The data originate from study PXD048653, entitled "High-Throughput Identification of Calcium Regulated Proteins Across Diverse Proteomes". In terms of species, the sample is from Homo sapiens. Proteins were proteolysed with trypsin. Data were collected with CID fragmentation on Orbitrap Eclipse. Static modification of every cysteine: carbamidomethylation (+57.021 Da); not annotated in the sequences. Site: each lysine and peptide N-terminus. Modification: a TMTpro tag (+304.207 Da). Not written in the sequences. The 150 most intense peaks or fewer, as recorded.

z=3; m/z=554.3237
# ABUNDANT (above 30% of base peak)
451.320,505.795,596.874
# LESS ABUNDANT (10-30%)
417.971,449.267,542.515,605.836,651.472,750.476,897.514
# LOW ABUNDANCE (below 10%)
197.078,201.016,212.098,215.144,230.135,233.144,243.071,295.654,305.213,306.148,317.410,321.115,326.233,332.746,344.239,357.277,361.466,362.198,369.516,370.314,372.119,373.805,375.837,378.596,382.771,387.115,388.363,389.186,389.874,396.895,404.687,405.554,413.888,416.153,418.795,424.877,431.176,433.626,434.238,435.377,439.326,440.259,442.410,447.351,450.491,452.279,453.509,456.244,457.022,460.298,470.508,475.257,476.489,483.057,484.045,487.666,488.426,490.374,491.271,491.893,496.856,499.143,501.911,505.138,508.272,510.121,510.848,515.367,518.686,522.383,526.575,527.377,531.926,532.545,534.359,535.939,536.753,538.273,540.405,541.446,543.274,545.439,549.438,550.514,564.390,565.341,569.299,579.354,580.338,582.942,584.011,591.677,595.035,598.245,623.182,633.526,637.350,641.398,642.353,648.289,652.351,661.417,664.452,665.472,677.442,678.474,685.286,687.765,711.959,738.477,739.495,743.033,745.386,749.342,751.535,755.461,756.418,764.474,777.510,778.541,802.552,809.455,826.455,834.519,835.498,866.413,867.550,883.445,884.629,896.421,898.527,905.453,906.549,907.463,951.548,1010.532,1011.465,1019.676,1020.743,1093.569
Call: FQAMDISLK
P(correct): 99%
Other contenders: none found
Modified residues: only the fixed ones; Elemental formula: C63[13C]14H127N13[15N]4O20S; Explained intensity: 26%; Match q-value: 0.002; From protein: Cell division control protein 45 homolog (CDC45, O75419); Position in protein: 329-337
What each peak is: 451.320: y1, 505.795: y6++, 452.279: b1, 382.771: y4++, 326.233: y3++, 1010.532: b6, 305.213: cleaved tag, 564.390: y2, 580.338: b2